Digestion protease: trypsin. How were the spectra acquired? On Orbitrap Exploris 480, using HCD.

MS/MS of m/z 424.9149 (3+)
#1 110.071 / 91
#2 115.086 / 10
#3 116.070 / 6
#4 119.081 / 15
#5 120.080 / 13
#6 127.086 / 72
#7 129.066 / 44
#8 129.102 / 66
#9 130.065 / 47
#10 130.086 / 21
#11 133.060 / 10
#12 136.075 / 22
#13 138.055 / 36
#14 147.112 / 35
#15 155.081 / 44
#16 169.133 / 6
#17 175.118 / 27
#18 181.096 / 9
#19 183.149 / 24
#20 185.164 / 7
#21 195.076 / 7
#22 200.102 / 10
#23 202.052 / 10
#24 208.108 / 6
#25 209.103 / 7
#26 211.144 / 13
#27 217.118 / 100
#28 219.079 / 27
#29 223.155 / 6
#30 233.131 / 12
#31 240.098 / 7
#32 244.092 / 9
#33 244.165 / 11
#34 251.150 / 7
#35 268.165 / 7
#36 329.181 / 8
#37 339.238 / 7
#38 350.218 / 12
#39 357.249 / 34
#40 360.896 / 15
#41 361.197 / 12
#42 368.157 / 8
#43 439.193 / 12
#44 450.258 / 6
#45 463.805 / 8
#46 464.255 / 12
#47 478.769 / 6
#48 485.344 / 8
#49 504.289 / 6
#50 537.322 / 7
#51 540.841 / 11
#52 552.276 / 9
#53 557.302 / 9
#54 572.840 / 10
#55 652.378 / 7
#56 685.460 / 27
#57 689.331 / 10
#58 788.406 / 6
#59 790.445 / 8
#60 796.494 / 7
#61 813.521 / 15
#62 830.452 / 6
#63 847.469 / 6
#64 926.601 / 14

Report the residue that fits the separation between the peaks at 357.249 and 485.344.
Observed difference: 128.095. Matching residue: lysine (K). Residue mass: 128.095.

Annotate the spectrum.
129.07,b2
129.10,y1-H2O
130.09,y1-NH3
147.11,y1
200.10,b3
329.18,internal LQS
339.24,y3-H2O
357.25,y3
463.81,y8++
485.34,y4
537.32,y9++
540.84,y10-CH4SO++
572.84,y10++
685.46,y6
796.49,y7-NH3
813.52,y7
926.60,y8

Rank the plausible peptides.
GAAM(ox)LQSLKPIK
Probability: 0.99
Other candidates: n/a

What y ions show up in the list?
y1, y3, y4, y6, y7, y8, y9 and y10.

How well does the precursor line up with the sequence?
Computed m/z 424.9163, giving -3.4 ppm error.